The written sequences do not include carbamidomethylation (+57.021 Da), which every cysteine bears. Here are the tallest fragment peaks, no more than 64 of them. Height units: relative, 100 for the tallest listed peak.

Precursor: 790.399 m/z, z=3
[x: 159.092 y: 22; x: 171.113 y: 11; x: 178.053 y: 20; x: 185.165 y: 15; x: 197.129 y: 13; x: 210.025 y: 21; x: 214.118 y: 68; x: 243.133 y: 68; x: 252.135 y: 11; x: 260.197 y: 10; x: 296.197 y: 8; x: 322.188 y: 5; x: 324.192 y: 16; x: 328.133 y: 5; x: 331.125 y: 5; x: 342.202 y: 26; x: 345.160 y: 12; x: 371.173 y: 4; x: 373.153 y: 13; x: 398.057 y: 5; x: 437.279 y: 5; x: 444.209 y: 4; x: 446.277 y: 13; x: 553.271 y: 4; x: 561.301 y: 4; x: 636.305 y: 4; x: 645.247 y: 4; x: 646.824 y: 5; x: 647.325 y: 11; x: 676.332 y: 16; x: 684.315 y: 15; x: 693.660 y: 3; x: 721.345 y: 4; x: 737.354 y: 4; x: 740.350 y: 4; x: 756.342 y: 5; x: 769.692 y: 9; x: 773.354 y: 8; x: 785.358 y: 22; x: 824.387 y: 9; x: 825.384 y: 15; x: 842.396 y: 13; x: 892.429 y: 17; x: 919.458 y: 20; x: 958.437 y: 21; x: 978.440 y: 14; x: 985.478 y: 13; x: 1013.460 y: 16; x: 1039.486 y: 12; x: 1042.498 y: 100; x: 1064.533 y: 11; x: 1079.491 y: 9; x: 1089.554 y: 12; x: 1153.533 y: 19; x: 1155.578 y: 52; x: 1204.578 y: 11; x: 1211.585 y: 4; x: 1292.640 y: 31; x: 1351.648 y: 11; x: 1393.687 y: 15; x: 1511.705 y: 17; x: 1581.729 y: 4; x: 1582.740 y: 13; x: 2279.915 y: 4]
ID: ELVIMTTGMTHLGSITMQYSR
ID confidence: 0.90
PTMs: none
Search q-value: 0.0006
Protein match: Carboxypeptidase N subunit 2 (zgc:153913, A0A1S3QZ02)
Protein positions: 58-78
Protein's organism: Salmo salar
Precursor neutral mass: 2368.175 Da
Stretches of unproven order: E1-L2, I4-M5, T6-M9, S14-I15, Q18-R21
Fragment assignments:
[x: 159.092 y: 22 annotation: unassigned; x: 171.113 y: 11 annotation: int(LG); x: 178.053 y: 20 annotation: unassigned; x: 185.165 y: 15 annotation: unassigned; x: 197.129 y: 13 annotation: unassigned; x: 210.025 y: 21 annotation: unassigned; x: 214.118 y: 68 annotation: unassigned; x: 243.133 y: 68 annotation: b2; x: 252.135 y: 11 annotation: unassigned; x: 260.197 y: 10 annotation: unassigned; x: 296.197 y: 8 annotation: unassigned; x: 322.188 y: 5 annotation: unassigned; x: 324.192 y: 16 annotation: b3-H2O; x: 328.133 y: 5 annotation: unassigned; x: 331.125 y: 5 annotation: unassigned; x: 342.202 y: 26 annotation: b3; x: 345.160 y: 12 annotation: unassigned; x: 371.173 y: 4 annotation: unassigned; x: 373.153 y: 13 annotation: unassigned; x: 398.057 y: 5 annotation: unassigned; x: 437.279 y: 5 annotation: b4-H2O; x: 444.209 y: 4 annotation: unassigned; x: 446.277 y: 13 annotation: unassigned; x: 553.271 y: 4 annotation: y4; x: 561.301 y: 4 annotation: unassigned; x: 636.305 y: 4 annotation: unassigned; x: 645.247 y: 4 annotation: unassigned; x: 646.824 y: 5 annotation: y11 2+; x: 647.325 y: 11 annotation: unassigned; x: 676.332 y: 16 annotation: unassigned; x: 684.315 y: 15 annotation: y5; x: 693.660 y: 3 annotation: unassigned; x: 721.345 y: 4 annotation: unassigned; x: 737.354 y: 4 annotation: unassigned; x: 740.350 y: 4 annotation: unassigned; x: 756.342 y: 5 annotation: unassigned; x: 769.692 y: 9 annotation: unassigned; x: 773.354 y: 8 annotation: unassigned; x: 785.358 y: 22 annotation: y6; x: 824.387 y: 9 annotation: unassigned; x: 825.384 y: 15 annotation: unassigned; x: 842.396 y: 13 annotation: unassigned; x: 892.429 y: 17 annotation: y16 2+; x: 919.458 y: 20 annotation: unassigned; x: 958.437 y: 21 annotation: unassigned; x: 978.440 y: 14 annotation: unassigned; x: 985.478 y: 13 annotation: y8; x: 1013.460 y: 16 annotation: unassigned; x: 1039.486 y: 12 annotation: unassigned; x: 1042.498 y: 100 annotation: y9; x: 1064.533 y: 11 annotation: unassigned; x: 1079.491 y: 9 annotation: unassigned; x: 1089.554 y: 12 annotation: unassigned; x: 1153.533 y: 19 annotation: unassigned; x: 1155.578 y: 52 annotation: y10; x: 1204.578 y: 11 annotation: unassigned; x: 1211.585 y: 4 annotation: unassigned; x: 1292.640 y: 31 annotation: y11; x: 1351.648 y: 11 annotation: unassigned; x: 1393.687 y: 15 annotation: y12; x: 1511.705 y: 17 annotation: unassigned; x: 1581.729 y: 4 annotation: unassigned; x: 1582.740 y: 13 annotation: unassigned; x: 2279.915 y: 4 annotation: unassigned]

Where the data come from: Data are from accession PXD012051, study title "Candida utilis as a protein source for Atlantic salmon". The material is from Salmo salar. Conditions of this sample: material: blood plasma. The proteins underwent trypsin digestion. Spectra were acquired on Q Exactive.